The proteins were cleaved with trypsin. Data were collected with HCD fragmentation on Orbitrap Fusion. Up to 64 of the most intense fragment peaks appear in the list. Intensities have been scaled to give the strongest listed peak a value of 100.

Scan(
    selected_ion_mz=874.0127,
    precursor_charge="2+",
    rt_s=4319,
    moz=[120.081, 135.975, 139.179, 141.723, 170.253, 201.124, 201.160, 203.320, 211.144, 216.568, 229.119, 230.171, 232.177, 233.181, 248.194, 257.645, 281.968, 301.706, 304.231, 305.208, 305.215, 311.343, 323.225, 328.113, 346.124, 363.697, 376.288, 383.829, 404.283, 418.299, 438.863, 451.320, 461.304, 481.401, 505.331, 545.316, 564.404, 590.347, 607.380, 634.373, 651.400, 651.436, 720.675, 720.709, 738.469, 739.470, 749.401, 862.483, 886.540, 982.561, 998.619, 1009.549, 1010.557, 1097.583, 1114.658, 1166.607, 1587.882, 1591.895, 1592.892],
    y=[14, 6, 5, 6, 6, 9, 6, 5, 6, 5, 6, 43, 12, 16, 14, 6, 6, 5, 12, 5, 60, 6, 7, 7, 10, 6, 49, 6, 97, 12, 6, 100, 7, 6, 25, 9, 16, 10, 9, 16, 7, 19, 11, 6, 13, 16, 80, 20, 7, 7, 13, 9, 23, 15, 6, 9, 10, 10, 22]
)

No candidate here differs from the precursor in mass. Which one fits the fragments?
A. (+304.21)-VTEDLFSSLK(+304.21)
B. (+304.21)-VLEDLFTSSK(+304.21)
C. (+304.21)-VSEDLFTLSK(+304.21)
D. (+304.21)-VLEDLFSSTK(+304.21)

Choice A ((+304.21)-VTEDLFSSLK(+304.21)). b and y ions with a match: 11 for A, 2 for B, 3 for C and 2 for D.

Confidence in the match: almost certain
Peak assignments: {"y1": 451.320, "y2": 564.404, "y3": 651.436, "y4": 738.469, "y6": 998.619, "b1": 404.283, "b2": 505.331, "b3": 634.373, "b4": 749.401, "b5": 862.483, "b6": 1009.549, "a1": 376.288, "int. SL": 201.124, "int. DL": 229.119, "int. TED-H2O": 328.113, "int. TED": 346.124, "F immonium": 120.081, "tag ion": 305.215}